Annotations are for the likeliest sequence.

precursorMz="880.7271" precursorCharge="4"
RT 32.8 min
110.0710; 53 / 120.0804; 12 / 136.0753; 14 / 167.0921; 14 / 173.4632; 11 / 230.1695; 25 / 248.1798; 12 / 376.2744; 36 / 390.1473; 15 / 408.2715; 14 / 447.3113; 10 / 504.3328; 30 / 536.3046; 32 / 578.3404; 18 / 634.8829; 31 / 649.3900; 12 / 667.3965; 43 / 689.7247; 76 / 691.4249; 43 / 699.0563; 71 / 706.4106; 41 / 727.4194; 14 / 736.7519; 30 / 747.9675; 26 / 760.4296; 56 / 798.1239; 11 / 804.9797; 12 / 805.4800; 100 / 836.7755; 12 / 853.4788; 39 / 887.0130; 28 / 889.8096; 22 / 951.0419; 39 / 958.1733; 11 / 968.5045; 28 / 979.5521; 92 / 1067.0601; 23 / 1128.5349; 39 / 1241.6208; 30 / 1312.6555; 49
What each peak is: 376.27 = y1, 536.30 = y2, 649.39 = y3, 706.41 = y4, 853.48 = y5, 968.50 = y6, 1128.53 = y7, 1241.62 = y8, 1312.66 = y9, 408.27 = b3^2+, 578.34 = b6^2+, 634.88 = b7^2+, 691.42 = b8^2+, 747.97 = b9^2+, 805.48 = b10^2+, 887.01 = b11^2+, 951.04 = b12^2+, 979.55 = b13^2+, 699.06 = b14^3+, 736.75 = b15^3+, 760.43 = b16^3+, 798.12 = b17^3+, 889.81 = b19^3+, 110.07 = imm(H), 120.08 = imm(F), 136.08 = imm(Y), 230.17 = intact tag
Candidate: (+229.16)-DLK(+229.16)PENILLDYQGHIALC(+57.02)DFGLC(+57.02)K(+229.16)
Conf.: confident
Other candidates: none found
Modified residues: a TMT 6/10/11-plex tag on the N-terminus, a TMT 6/10/11-plex tag on K3, carbamidomethylation on C18, carbamidomethylation on C23 and a TMT 6/10/11-plex tag on K24; Matched intensity: 78%; Bond coverage: 19 of 23; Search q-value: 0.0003; Taxon: Chaetomium thermophilum; Neutral mass: 3518.879 Da

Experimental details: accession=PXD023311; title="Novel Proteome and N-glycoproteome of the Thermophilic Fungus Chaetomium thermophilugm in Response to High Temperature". Species sampled: Thermochaetoides thermophila. Conditions of this sample: strain: CGMCC 3.17990; material: mycelium; medium: CCM medium; time: 3 days growth; temperature: 30, 50 and 55 °C mixed in one TMT set; fraction: 11. Digested with trypsin. The fragmentation method was HCD, and the measurements were made on Q Exactive Plus.